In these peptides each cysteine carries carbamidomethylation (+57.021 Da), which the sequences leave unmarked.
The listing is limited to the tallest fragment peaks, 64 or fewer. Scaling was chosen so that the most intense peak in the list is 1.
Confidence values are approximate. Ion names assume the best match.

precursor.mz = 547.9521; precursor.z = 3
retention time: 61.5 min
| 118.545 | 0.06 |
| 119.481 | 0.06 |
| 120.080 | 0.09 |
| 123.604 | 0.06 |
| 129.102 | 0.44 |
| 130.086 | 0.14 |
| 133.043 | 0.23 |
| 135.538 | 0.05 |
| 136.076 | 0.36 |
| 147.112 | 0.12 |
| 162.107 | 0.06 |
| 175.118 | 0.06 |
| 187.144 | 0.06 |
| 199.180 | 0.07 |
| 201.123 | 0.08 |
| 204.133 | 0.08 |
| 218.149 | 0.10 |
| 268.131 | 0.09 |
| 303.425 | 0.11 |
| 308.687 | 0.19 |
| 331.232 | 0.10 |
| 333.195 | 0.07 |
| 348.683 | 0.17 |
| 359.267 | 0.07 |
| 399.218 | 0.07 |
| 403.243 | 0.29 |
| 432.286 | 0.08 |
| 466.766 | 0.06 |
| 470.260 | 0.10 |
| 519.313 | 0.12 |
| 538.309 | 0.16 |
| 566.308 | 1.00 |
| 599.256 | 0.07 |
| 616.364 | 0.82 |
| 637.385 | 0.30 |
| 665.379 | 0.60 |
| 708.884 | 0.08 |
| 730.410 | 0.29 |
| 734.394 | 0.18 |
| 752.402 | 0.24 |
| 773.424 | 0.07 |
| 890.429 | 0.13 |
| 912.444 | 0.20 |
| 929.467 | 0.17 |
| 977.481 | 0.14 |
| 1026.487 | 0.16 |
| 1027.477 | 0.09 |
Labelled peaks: 120.080 immonium F, 129.102 y1-H2O, 130.086 y1-NH3, 133.043 immonium C(cam), 136.076 immonium Y, 147.112 y1, 201.123 y2-NH3, 218.149 y2, 308.687 y6 2+, 331.232 y3, 333.195 b5 2+, 403.243 b3, 432.286 y4, 470.260 int(PSTLA), 519.313 y5, 538.309 a4, 566.308 b4, 616.364 y6, 637.385 a5, 665.379 b5, 730.410 y7, 734.394 b6-H2O, 752.402 b6, 890.429 y8, 912.444 b7, 977.481 y9, 1026.487 b8
Candidate: RFVYVSCNPSTLAK
Assignment confidence: 99%
Elemental formula: C73H116N20O21S; Calculated monoisotopic mass: 1640.8345 Da; Precursor error: +0.0 ppm; Species: Bacillus atrophaeus

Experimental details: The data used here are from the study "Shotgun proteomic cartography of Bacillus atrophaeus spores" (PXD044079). Species: Bacillus atrophaeus ATCC 9372. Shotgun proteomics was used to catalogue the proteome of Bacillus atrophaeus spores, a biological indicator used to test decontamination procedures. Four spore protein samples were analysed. Conditions of this sample: strain: ATCC 9372; material: spores; extract: SDS-PAGE single band, trypsin digest. The sample was digested using trypsin. Which instrument? Q Exactive HF.